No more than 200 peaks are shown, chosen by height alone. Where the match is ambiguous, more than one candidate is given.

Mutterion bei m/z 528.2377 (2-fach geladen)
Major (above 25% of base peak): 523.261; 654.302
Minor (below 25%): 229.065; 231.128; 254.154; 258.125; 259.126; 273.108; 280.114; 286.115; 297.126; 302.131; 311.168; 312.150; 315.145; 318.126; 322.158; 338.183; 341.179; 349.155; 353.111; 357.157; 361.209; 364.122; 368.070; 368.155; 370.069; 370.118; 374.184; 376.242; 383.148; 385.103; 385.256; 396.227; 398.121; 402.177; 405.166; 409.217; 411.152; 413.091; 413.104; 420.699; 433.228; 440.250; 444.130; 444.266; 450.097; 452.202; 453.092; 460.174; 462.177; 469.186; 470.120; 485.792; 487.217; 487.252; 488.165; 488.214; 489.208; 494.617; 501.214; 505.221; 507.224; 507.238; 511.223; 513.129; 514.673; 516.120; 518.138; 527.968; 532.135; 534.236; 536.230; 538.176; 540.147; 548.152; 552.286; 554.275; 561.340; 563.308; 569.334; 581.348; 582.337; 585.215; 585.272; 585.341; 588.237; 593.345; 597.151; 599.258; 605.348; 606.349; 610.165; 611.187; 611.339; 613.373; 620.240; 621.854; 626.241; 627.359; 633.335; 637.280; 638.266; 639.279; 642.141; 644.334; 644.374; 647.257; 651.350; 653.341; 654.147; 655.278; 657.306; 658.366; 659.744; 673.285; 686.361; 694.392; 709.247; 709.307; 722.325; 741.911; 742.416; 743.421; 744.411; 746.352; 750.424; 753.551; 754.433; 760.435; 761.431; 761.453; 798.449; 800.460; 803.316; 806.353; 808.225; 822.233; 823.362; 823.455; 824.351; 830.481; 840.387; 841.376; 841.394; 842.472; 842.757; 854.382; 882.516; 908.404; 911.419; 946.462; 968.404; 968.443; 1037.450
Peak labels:
y2	338.183
y3	409.217
y4	523.261
y5	654.302
y6	840.387
y6(2+)	420.699
y7	911.419
y8	968.443
b4	402.177
b6	647.257
y5-17	637.280
y6-17	823.362
a4	374.184
int AW	258.125
int GAW	315.145
int WM	318.126
y6 iso1	841.394
Candidate: SGAWMNAYR [near certain, 99%]
Modified residues: none; Calculated mass: 1054.4654 Da; Intensity explained: 43%; Bond coverage: 7 of 8; Protein: Peptidyl-dipeptidase DCP (CCNA_03816, A0A0H3CG38); Organism: Caulobacter vibrioides; Observed mass: 1054.461 Da

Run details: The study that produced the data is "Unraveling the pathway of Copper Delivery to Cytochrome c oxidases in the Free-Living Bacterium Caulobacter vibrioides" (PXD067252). Taxonomy: Caulobacter vibrioides NA1000. The sample: strain: NA1000; material: whole cells. The sample was digested using trypsin. The spectra were recorded on timsTOF Pro.